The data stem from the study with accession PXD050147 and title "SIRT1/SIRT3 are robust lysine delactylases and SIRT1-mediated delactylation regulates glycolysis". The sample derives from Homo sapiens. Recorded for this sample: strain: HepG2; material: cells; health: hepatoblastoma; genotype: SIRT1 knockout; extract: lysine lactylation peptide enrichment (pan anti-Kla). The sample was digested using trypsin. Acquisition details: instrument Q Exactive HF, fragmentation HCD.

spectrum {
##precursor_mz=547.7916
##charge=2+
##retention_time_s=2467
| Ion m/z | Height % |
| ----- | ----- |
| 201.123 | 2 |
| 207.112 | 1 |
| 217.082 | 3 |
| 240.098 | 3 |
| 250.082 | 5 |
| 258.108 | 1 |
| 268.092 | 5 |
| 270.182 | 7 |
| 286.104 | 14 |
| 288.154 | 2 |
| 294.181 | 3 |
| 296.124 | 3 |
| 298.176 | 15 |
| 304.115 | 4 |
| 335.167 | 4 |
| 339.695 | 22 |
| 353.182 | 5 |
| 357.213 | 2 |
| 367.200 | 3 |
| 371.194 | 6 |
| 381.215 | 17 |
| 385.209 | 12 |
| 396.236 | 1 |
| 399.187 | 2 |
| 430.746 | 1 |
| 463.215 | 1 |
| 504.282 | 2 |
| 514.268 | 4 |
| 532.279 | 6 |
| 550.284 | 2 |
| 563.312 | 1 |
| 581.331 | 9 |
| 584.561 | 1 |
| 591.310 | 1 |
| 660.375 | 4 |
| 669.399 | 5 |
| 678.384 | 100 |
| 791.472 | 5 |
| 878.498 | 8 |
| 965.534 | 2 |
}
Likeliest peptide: ESSLPK[Lactyl]SFK
Assignment confidence: 0.75
Measured neutral mass: 1093.569 Da
Annotated peaks: {"294.181": "y2", "381.215": "y3", "581.331": "y4", "678.384": "y5", "339.695": "y5++", "791.472": "y6", "396.236": "y6++", "878.498": "y7", "965.534": "y8", "217.082": "b2", "304.115": "b3", "563.312": "y4-H2O", "660.375": "y5-H2O", "430.746": "y7-H2O++", "286.104": "b3-H2O", "399.187": "b4-H2O", "201.123": "internal-SL", "270.182": "internal-PK[Lactyl]-CO", "288.154": "internal-K[Lactyl]S", "298.176": "internal-PK[Lactyl]", "367.200": "internal-PK[Lactyl]S-H2O", "385.209": "internal-PK[Lactyl]S", "532.279": "internal-PK[Lactyl]SF"}